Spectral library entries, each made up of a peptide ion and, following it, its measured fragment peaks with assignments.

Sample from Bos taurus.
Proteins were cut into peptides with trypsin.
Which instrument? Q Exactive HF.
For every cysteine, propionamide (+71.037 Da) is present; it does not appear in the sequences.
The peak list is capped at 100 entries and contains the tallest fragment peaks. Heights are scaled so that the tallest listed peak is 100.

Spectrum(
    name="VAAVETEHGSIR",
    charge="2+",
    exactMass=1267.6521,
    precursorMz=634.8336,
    data={102.055: (24.0, "immonium E"), 129.103: 17.0, 143.082: (11.8, "internal AA"), 143.118: (49.1, "a2+"), 160.582: 11.0, 164.747: 11.0, 171.113: (90.0, "b2+"), 175.120: (32.2, "y1+"), 197.129: 18.7, 242.149: (100.0, "b3+"), 303.560: 17.8, 313.225: 33.8, 400.210: (11.9, "y7++"), 432.256: (21.4, "y4+"), 438.202: 13.0, 455.724: (18.0, "y8-H2O++"), 482.390: 14.1, 514.261: (44.4, "y9++"), 549.781: (61.2, "y10++"), 560.349: 14.6, 569.312: (53.2, "y5+"), 585.298: (40.0, "y11++"), 616.308: 18.8, 616.796: 14.5, 698.366: (21.7, "y6+"), 799.400: (54.2, "y7+"), 928.446: (95.9, "y8+"), 929.468: 32.6, 1027.510: (24.7, "y9+"), 1098.549: (25.5, "y10+")}
)
ID confidence: very strong

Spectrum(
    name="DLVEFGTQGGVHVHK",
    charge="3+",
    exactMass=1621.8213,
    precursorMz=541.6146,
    data={120.081: (7.2, "immonium F"), 129.102: (17.6, "y1-H2O+"), 130.086: (10.6, "y1-NH3+"), 141.102: 3.4, 142.068: 16.7, 143.082: 5.1, 144.064: 5.9, 147.113: (29.8, "y1+"), 159.076: 3.6, 166.053: 5.5, 171.113: 3.3, 183.113: 11.9, 187.071: 5.8, 187.090: 92.0, 189.085: 36.7, 190.070: 6.0, 192.067: 9.7, 201.123: (100.0, "a2+"), 211.107: (3.8, "b2-H2O+"), 214.119: (4.0, "internal GGV"), 215.085: 5.1, 229.118: (77.8, "b2+"), 229.144: 3.9, 231.113: 4.4, 233.095: 4.4, 235.093: 53.0, 237.089: 80.7, 237.130: 3.4, 239.086: 5.1, 242.150: 3.3, 242.186: 4.9, 249.123: 6.8, 258.108: 10.3, 260.197: 50.8, 261.089: 16.0, 263.087: 34.2, 265.084: 44.1, 266.161: (5.1, "y2-H2O+"), 279.137: 5.3, 282.146: 7.0, 284.173: (12.6, "y2+"), 295.674: 3.4, 300.155: 6.8, 303.553: 3.5, 328.185: (8.5, "b3+"), 329.145: 14.3, 353.182: 7.3, 360.156: 5.9, 371.193: 7.8, 375.225: 15.3, 383.240: (3.9, "y3+"), 392.129: 11.4, 394.128: 31.2, 414.233: 4.3, 416.189: 4.2, 422.232: 3.8, 425.221: 3.5, 428.211: 4.2, 429.218: 5.0, 431.236: (3.9, "y8++"), 442.226: 4.4, 443.230: 5.6, 446.262: 12.8, 450.246: 5.2, 451.261: 5.3, 481.758: (4.6, "y9++"), 492.760: 4.1, 501.265: (9.8, "y10-H2O++"), 510.270: (10.9, "y10++"), 513.312: 3.6, 517.296: 22.7, 520.300: (11.2, "y4+"), 550.332: 5.5, 557.255: 8.3, 558.257: 11.0, 574.800: (4.6, "y11-H2O++"), 575.294: (3.9, "y11-NH3++"), 583.806: (26.7, "y11++"), 588.333: 40.3, 589.338: 57.6, 630.823: 4.4, 639.321: (11.2, "y12-H2O++"), 648.323: (4.7, "y12++"), 671.345: 4.1, 687.401: 22.1, 688.404: 48.2, 697.399: 6.7, 697.859: (8.8, "y13++"), 715.393: 3.3, 733.403: (20.2, "y7+"), 798.426: 4.5, 799.436: 11.2, 801.440: 5.9, 816.444: 30.9, 817.447: 85.8, 844.446: (6.0, "y8-NH3+"), 851.353: 3.9, 948.492: 17.6, 950.490: 31.4, 1019.532: (5.9, "y10+")}
)
ID confidence: very strong